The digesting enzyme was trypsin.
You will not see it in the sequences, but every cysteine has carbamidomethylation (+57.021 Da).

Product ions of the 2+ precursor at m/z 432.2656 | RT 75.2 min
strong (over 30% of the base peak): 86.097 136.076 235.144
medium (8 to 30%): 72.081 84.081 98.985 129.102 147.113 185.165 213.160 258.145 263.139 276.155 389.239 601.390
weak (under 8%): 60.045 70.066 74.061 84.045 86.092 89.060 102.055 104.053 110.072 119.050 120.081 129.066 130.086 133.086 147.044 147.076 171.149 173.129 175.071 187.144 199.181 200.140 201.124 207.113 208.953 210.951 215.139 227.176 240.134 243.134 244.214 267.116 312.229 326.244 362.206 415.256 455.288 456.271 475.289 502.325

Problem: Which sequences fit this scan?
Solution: {"YVVLIEK": "99%"}

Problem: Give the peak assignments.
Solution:
- 136.076: Imm-Y
- 235.144: a2
- 86.097: Imm-L/I
- 72.081: Imm-V
- 263.139: b2
- 276.155: y2
- 389.239: y3
- 601.390: y5
- 147.113: y1
- 258.145: y2-18
- 185.165: internal VL-28
- 213.160: internal VL
- 84.081: Imm-K-17
- 129.102: y1-18
- 502.325: y4
- 130.086: y1-17
- 199.181: internal LI-28
- 362.206: b3
- 326.244: internal VLI
- 84.045: Imm-E-18
- 312.229: internal VVL
- 102.055: Imm-E
- 243.134: internal IE
- 227.176: internal LI
- 455.288: internal VLIE
- 215.139: internal IE-28
- 475.289: b4

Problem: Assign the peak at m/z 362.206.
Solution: The signal at m/z 362.206 corresponds to b3, namely the first 3 residues (YVV), charge 1+.